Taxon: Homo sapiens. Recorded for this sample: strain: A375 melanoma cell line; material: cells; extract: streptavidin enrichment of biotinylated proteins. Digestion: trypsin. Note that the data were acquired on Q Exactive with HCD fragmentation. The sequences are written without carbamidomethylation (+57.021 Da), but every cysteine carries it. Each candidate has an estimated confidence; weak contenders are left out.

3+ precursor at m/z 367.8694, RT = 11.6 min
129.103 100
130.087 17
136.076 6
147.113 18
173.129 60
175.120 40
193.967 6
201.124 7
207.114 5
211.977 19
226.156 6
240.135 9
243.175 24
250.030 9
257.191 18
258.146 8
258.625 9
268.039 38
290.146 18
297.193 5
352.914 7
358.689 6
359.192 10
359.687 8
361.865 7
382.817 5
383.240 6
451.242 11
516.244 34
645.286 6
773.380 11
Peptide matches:
#1 TVKKEPEDR [high, 99%]
Formula: C46H80N14O17 | Backbone bonds with an ion: 6 of 8 | From protein: Cyclin-L1 (CCNL1, Q9UK58) | Residues: 360-368 | Measured neutral mass: 1100.586 Da | Order taken from the database: T1-V2, P6-E7
Peak identities: 175.120 [y1+ +R] | 290.146 [y2+ +D] | 516.244 [y4+ +PE] | 258.625 [y4++] | 645.286 [y5+ +E] | 773.380 [y6+ +K] | 451.242 [y7++ +K] | 201.124 [b2+ +TV] | 173.129 [a2+] | 361.865 [prec-H2O+++]